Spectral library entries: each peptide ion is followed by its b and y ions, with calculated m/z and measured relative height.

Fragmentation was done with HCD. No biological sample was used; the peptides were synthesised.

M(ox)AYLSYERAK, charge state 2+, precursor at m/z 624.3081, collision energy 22
147.113 12 y1
218.150 7 y2
219.080 56 b2
374.251 20 y3
382.143 100 b3
433.740 4 y7++
495.227 32 b4
503.294 13 y4
515.272 38 y8++
550.790 4 y9++
551.255 12 b9++
582.259 10 b5
666.357 32 y5
753.389 99 y6
866.473 75 y7
874.365 6 b7
1029.536 43 y8
1100.573 7 y9
1101.503 12 b9

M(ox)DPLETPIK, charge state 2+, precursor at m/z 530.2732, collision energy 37
147.113 45 y1
260.197 12 y2
263.070 48 b2
357.250 100 y3
360.122 8 b3
399.242 25 y7++
458.297 46 y4
473.206 2 b4
587.340 29 y5
602.249 1 b5
700.424 34 y6
703.297 2 b6
797.477 83 y7
912.504 6 y8

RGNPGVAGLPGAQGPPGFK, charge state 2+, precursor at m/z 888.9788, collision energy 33
147.113 9 y1
294.181 11 y2
328.173 13 b3
351.203 4 y3
411.733 2 b9++
448.255 33 y4
482.247 2 b5
524.288 4 b12++
545.308 83 y5
581.315 15 b6
602.330 61 y6
616.828 22 b14++
652.353 11 b7
709.374 17 b8
730.388 7 y7
801.425 4 y8
822.458 100 b9
858.447 2 y9
919.511 2 b10
955.500 54 y10
976.532 13 b11
1047.569 30 b12
1068.584 4 y11
1125.605 7 y12
1175.628 46 b13
1196.642 7 y13
1232.649 93 b14
1329.702 4 b15
1449.785 7 y16
1483.776 7 b17
1630.845 2 b18

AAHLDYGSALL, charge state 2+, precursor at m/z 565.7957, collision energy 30
132.102 49 y1
245.186 37 y2
280.140 12 b3
364.672 2 b7++
393.224 10 b4
408.188 7 b8++
443.706 7 b9++
508.251 15 b5
530.277 1 y10++
671.315 15 b6
728.336 12 b7
815.368 33 b8
886.405 100 b9
999.489 24 b10

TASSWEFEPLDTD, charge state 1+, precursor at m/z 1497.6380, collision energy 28
533.235 8 b5
560.256 100 y5
662.278 15 b6
689.299 19 y6
809.346 16 b7
938.389 21 b8